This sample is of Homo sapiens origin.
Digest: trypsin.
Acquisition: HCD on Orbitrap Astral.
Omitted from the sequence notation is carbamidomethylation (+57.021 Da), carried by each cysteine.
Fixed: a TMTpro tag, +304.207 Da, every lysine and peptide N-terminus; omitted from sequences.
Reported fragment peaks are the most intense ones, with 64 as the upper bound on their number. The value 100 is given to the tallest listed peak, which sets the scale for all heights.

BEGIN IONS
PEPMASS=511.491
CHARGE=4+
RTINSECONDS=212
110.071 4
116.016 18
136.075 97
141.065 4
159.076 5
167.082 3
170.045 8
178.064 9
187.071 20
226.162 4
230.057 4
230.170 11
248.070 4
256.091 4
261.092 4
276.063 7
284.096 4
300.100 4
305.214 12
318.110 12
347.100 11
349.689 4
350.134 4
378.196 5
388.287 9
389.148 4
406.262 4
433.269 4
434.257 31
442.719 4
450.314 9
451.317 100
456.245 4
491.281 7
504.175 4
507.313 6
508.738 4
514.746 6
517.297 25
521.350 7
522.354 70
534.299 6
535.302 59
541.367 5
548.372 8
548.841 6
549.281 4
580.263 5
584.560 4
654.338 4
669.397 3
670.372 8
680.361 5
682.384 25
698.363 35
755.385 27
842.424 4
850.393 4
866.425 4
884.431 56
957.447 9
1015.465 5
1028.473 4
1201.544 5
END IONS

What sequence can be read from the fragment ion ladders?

Precursor at m/z 511.491 and 4+, hence neutral mass 2041.935 Da.

y ladder, read from the C-terminal end, beginning with water plus a proton (19.018):
y1 451.317: +432.299 = K(+304.21)
y2 522.354: +71.037 = A
y3 682.384: +160.030 = C(+57.02)
y4 842.424: +160.040 = C(+57.02)
y5 957.447: +115.023 = D
y6 1028.473: +71.026 = A
Subtracting the last y ion from MH+: 1014.47 = an open gap

b series | from N-terminus | start H+ (1.007):
b1 434.257: +433.250 = E with the terminal +304.21
b2 535.302: +101.045 = T
b3 698.363: +163.061 = Y
b4 755.385: +57.022 = G
b5 884.431: +129.046 = E
b6 1015.465: +131.034 = M
b(n) 1201.544: +186.079 = tentatively W, or A + D, or E + G, order unknown

The assignment is ETYGEMADCCAK, and calculation gives its mass as 2041.940 Da.

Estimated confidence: 0.99
Peak labels: 136.075 = Y immonium | 159.076 = internal-GE-CO | 187.071 = internal-GE | 226.162 = y1++ | 248.070 = internal-DC-CO | 276.063 = internal-DC | 300.100 = internal-GEM-H2O | 305.214 = whole tag | 318.110 = internal-GEM | 347.100 = internal-ADC | 350.134 = internal-YGE | 389.148 = internal-GEMA | 406.262 = a1 | 434.257 = b1 | 451.317 = y1 | 507.313 = a2 | 514.746 = y6++ | 517.297 = b2-H2O | 522.354 = y2 | 535.302 = b2 | 580.263 = y7++ | 670.372 = a3 | 680.361 = b3-H2O | 682.384 = y3 | 698.363 = b3 | 755.385 = b4 | 842.424 = y4 | 866.425 = b5-H2O | 884.431 = b5 | 957.447 = y5 | 1015.465 = b6 | 1028.473 = y6 | 1201.544 = b8